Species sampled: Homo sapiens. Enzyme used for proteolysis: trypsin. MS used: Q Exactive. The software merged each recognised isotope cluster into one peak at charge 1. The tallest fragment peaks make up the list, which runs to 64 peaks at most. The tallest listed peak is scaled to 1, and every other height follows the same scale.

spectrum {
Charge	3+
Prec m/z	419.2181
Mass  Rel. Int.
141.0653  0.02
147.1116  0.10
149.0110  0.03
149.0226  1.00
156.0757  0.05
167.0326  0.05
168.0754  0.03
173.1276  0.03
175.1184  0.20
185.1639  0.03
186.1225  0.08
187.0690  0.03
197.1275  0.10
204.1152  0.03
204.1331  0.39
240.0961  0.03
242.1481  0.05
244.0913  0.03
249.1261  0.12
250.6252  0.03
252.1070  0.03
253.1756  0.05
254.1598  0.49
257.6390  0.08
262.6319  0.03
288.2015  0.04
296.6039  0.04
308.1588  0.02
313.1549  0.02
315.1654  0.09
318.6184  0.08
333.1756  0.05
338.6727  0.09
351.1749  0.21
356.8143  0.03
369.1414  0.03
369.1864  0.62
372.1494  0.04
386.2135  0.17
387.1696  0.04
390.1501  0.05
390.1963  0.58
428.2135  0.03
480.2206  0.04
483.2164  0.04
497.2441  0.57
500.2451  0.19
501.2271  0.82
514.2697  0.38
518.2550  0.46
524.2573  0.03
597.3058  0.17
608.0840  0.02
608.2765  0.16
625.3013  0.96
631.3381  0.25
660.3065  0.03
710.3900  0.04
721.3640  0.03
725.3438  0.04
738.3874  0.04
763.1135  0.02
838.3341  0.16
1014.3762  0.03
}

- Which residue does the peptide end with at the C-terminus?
  It is lysine (K).

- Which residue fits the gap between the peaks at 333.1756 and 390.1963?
  The two peaks differ by 57.0207; this matches glycine (G), residue mass 57.0215.

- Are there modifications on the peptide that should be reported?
  None to report.

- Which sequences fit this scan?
  #1 RPDQQLQGEGK, probability 0.99

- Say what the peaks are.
  - 147.11: y1
- 186.12: y2-18
- 187.07: int(GE)
- 204.13: y2
- 242.15: int(QL)
- 244.09: int(DQ)
- 249.13: b4(2+)
- 250.63: y5-18(2+)
- 254.16: b2
- 313.15: b5(2+)
- 315.17: y3-18
- 333.18: y3
- 351.17: b3-18
- 369.19: b3
- 372.15: int(DQQ)
- 390.20: y4
- 428.21: int(LQGE)
- 480.22: b4-17
- 497.24: b4
- 500.25: y5-18
- 501.23: y5-17
- 518.26: y5
- 597.31: a5
- 608.28: b5-17
- 625.30: b5
- 631.34: y6
- 710.39: a6
- 721.36: b6-17
- 738.39: b6

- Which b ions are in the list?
  b2, b3, b4, b5 and b6.

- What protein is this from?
  SERPINE1 mRNA-binding protein 1 (SERBP1, Q8NC51), residues 112 to 122.